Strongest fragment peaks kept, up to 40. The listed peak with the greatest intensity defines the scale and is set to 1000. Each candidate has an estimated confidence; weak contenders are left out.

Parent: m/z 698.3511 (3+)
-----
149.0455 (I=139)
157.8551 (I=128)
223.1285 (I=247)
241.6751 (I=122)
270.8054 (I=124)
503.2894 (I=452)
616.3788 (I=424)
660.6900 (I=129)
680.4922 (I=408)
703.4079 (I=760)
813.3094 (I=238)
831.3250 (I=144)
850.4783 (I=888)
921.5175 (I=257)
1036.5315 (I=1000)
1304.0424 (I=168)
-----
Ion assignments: {"503.2894": "y(4)", "616.3788": "y(5)", "703.4079": "y(6)", "850.4783": "y(7)", "921.5175": "y(8)", "1036.5315": "y(9)", "831.3250": "b(7)"}
Ranking: {"QSEDEELLIDAFSLSLQR": "good"}
Chemical formula: C90H145N23O34; Explained intensity: 70%; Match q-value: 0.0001; Source protein: DUF432 domain-containing protein (NVIE_000120, A0A060HBN5); Residues: 139-156; Protein's organism: Nitrososphaera viennensis; Observed mass: 2092.031 Da; Order not fixed by the main ion series: Q1-L7, S15-R18

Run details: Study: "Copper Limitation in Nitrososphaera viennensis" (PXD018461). Organism(s): Nitrososphaera viennensis EN76. Experimental condition: strain: EN76; material: cells; treatment: copper limitation (TETA chelator); time: 13 days; extract: TRIzol protein extract. Digestion: trypsin. Acquisition instrument: Q Exactive Plus. Note that fragments of known charge are reported as if singly charged.